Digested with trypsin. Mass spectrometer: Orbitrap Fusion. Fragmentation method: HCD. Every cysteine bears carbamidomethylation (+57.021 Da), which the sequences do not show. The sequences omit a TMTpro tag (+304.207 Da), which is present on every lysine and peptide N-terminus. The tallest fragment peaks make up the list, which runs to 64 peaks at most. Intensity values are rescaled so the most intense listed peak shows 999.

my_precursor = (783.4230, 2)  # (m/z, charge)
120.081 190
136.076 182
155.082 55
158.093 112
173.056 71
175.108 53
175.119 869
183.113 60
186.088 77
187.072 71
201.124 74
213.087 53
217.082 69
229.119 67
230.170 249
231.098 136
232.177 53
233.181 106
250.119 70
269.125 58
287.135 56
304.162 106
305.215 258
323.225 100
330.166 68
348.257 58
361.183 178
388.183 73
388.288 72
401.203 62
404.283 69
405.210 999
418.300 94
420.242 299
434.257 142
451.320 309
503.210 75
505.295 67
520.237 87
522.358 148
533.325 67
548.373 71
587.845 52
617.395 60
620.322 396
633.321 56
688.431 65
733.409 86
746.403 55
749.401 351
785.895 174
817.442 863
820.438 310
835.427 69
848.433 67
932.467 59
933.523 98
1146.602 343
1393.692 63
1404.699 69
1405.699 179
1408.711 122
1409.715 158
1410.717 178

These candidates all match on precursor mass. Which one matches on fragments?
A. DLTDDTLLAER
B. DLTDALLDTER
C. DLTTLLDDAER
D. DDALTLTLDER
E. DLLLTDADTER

Best fit: B

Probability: 0.99
Assignments:
mz,ion
405.21,y3
175.12,y1
817.44,y7
749.40,b4
1146.60,y10
820.44,b5
420.24,b1
305.22,cleaved tag
231.10,int TE
158.09,y1-NH3
304.16,y2
933.52,b6
520.24,y4
503.21,y4-NH3
201.12,int LD-CO
388.18,y3-NH3
187.07,int DA
217.08,int TD
330.17,int LTD
533.33,b2
229.12,int LD
401.20,int LTDA
932.47,y8
287.14,y2-NH3
633.32,y5
746.40,y6
213.09,int TE-H2O